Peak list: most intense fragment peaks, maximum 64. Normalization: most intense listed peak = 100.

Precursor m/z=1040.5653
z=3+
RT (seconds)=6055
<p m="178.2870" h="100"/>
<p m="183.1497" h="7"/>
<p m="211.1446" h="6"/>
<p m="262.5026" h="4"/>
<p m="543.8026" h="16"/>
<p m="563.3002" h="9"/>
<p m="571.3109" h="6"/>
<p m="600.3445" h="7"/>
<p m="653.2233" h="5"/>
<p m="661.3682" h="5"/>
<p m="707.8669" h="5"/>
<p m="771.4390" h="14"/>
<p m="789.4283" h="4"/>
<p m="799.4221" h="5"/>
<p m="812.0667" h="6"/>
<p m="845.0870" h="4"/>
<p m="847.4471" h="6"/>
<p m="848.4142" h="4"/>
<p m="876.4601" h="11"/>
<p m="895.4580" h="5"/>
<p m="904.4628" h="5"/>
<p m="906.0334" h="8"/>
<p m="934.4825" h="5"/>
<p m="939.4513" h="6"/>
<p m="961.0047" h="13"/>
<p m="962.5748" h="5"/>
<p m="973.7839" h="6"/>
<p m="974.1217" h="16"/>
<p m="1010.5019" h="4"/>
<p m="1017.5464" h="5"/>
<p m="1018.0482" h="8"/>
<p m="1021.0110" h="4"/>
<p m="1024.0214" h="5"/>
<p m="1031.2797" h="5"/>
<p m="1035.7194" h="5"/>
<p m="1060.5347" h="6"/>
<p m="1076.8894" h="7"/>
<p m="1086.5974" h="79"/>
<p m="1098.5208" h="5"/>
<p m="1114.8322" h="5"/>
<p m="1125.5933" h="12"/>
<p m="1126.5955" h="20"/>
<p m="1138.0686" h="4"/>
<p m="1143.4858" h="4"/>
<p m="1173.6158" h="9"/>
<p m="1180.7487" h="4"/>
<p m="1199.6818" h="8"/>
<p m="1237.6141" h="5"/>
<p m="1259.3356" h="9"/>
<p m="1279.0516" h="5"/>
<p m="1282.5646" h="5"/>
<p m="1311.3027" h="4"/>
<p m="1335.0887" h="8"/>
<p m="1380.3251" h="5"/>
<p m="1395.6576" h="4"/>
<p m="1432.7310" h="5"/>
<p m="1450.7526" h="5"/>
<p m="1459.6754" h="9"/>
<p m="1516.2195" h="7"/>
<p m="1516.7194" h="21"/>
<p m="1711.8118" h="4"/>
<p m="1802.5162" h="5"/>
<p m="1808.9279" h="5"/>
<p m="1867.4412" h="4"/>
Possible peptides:
  IDTLQLDNFLTTGFLDIIPLSQPLEFR [probable]
Modified residues: none; Chemical formula: C145H227N33O43; Theoretical neutral mass: 3118.6591 Da; Matched intensity: 28%; Organism: Escherichia coli; Measured neutral mass: 3118.674 Da
Ions assigned:
m/z 543.8026: y9^2
m/z 571.3109: b5
m/z 600.3445: y10^2
m/z 661.3682: y5
m/z 789.4283: y6
m/z 799.4221: b7
m/z 876.4601: y7
m/z 895.4580: b8-H2O
m/z 1060.5347: b9
m/z 1086.5974: y9
m/z 1173.6158: b10
m/z 1199.6818: y10
m/z 1432.7310: b13

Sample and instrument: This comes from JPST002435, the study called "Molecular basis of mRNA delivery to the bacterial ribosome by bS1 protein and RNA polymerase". The sample comes from Escherichia coli. Sample conditions: fraction: peptide SEC fraction 5. Cleavage enzyme: trypsin. MS/MS on Orbitrap Fusion Lumos, fragmentation by HCD.